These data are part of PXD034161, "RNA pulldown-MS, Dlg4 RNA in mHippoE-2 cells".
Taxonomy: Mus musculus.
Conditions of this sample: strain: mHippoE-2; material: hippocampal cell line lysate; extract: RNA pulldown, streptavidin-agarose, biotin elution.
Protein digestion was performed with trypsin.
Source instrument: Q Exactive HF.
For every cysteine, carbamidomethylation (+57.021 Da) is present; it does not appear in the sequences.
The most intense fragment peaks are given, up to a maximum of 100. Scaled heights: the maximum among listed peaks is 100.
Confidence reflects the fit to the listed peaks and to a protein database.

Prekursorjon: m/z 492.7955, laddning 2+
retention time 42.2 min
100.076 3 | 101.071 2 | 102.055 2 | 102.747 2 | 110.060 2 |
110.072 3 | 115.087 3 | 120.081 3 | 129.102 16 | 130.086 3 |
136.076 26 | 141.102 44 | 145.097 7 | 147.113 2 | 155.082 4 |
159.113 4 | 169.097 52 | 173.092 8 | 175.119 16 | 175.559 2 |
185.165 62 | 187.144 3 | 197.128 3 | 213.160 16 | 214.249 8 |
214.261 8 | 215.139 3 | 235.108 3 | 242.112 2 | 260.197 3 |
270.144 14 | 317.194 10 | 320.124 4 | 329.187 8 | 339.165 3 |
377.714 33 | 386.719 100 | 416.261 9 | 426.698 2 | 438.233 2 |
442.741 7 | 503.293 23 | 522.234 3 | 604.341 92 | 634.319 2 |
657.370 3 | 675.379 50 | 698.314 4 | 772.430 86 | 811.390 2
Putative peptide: LVPATSVAAR, 99%
Modifications: none; Monoisotopic mass: 983.5764 Da; Precursor mass error: +0.1 ppm; Explained intensity: 83%; Backbone bonds with an ion: 7 of 9; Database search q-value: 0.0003; Precursor neutral mass: 983.576 Da
Peaks accounted for: [(386.719, "y8^2"), (604.341, "y6"), (772.430, "y8"), (185.165, "a2"), (169.097, "internal PA"), (675.379, "y7"), (141.102, "internal PA-CO"), (377.714, "y8-H2O^2"), (503.293, "y5"), (213.160, "b2"), (175.119, "y1"), (270.144, "internal PAT"), (317.194, "y3"), (416.261, "y4"), (173.092, "internal AT"), (329.187, "y7-H2O^2"), (145.097, "internal AT-CO"), (155.082, "internal AT-H2O"), (657.370, "y7-H2O"), (197.128, "internal VP")]